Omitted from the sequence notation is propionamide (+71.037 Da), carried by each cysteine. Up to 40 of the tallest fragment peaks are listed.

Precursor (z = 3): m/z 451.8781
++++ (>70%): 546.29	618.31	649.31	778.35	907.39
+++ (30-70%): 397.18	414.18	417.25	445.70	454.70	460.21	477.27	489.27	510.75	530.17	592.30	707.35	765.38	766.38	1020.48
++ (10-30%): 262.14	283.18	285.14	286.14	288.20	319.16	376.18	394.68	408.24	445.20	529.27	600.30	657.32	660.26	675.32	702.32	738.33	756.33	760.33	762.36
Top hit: M(ox)SVIEEGDCKR (very strong, 99%)
Modified residues: oxidation on M1
Formula: C53H92N16O21S2
Monoisotopic mass: 1352.6064 Da
Backbone bonds with an ion: 6 of 10
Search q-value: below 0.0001
Source protein: Glycogen phosphorylase, brain form (PYGB, P11216)
Protein's organism: Homo sapiens
Residues the ladder does not order: M1-V3, C9-R11
Peak identities:
ion	m/z
y5	649.31
y7	907.39
y6	778.35
y3	477.27
y8^2	510.75
y8	1020.48
y4	592.30
y6-18	760.33
y7-18^2	445.20
Probably co-isolated: HFELGGDK [z=2] - b2 285.14, y3 319.16, y4 376.18, b3 414.18, y5 489.27, y6 618.31, b7 756.33, y7 765.38

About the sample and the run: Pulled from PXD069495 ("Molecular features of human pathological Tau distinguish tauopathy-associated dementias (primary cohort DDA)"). Taxonomy: Homo sapiens. Sample details: material: cerebral cortex; clinical group: chronic traumatic encephalopathy; extract: sarkosyl-insoluble fraction. enzyme=trypsin. Measured on timsTOF Pro.